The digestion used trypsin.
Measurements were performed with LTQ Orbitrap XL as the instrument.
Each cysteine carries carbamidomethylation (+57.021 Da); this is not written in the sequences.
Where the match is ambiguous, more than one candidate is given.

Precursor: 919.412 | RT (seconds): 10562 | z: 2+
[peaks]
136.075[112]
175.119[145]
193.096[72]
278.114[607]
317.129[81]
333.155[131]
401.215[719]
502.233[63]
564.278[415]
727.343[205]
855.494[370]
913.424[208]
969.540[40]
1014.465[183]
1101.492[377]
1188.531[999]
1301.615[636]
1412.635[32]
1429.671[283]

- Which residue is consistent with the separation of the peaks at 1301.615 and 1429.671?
  The peaks are 128.056 apart, matching glutamine (Q) with residue mass 128.059.

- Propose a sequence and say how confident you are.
  1. GYGMQLSSTWYYPER	0.99

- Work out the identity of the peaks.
  136.08,Imm-Y
175.12,y1
193.10,a2
278.11,b3
317.13,internal GMQ
401.22,y3
564.28,y4
727.34,y5
913.42,y6
1014.47,y7
1101.49,y8
1188.53,y9
1301.62,y10
1412.64,y11-NH3
1429.67,y11

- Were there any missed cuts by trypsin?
  None present.